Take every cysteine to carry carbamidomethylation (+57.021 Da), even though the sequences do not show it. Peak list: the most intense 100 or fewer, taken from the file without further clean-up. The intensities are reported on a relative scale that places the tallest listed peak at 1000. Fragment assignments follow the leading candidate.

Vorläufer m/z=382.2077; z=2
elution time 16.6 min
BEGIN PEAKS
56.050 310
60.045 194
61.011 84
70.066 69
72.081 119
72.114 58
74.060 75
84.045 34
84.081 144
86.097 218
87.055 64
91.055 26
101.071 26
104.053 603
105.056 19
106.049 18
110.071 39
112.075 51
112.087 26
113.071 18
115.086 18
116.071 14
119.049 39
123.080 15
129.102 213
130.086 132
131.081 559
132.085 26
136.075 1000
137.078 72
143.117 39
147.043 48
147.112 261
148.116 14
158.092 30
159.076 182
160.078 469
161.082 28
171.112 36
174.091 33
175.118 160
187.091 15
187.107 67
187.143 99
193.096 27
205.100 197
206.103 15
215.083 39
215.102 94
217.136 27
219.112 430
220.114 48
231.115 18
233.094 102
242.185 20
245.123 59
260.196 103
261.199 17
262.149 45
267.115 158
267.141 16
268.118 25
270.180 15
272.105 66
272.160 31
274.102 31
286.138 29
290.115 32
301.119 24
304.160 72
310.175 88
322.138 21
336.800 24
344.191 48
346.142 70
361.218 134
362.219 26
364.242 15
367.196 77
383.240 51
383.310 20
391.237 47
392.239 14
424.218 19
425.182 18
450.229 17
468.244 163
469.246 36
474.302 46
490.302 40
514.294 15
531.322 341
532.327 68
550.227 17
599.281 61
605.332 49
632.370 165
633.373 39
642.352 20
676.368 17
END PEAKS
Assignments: y1 +R (175.118) | y2 +S (262.149) | y3 +V (361.218) | y4 +I (474.302) | y5 +G (531.322) | y6 +T (632.370) | b2 +MT (233.094) | b3 +G (290.115) | y1-NH3 (158.092) | y2-NH3 (245.123) | y3-NH3 (344.191) | y5-NH3 (514.294) | b2-H2O (215.083) | b3-H2O (272.105) | a2 (205.100) | int. GIV (270.180) | int. TGI (272.160) | imm S (60.045) | imm V (72.081) | imm T (74.060) | imm L/I (86.097) | imm M (104.053) | imm R-NH3 (112.087) | imm M isotope (105.056) | a2 isotope (206.103) | y3 isotope (362.219) | y5 isotope (532.327) | y6 isotope (633.373)
Proposed sequence: MTGIVSR
Probability: 0.99
Mods: none; Elemental formula: C31H58N10O10S; Calculated monoisotopic mass: 762.4058 Da; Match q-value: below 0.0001; Protein: Phosphomethylpyrimidine synthase (thiC, A0A0K2G9W3); Observed mass: 762.401 Da; Order not shown by the fragments: none

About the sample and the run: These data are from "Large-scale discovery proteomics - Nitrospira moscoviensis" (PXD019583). Sample: Nitrospira moscoviensis. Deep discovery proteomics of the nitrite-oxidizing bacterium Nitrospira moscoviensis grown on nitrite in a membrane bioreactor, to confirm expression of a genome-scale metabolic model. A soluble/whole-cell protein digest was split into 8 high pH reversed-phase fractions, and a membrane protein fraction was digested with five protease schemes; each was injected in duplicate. Conditions of this sample: run type: fraction series; strain: M-1; genome: NZ_CP011801.1; material: cells; medium: NOB mineral salts medium with nitrite; setting: membrane bioreactor, steady state; extract: soluble protein fraction, high pH reversed-phase fractionated; fraction: high pH fraction 8. Proteolysis was carried out with trypsin. Acquired on Q Exactive.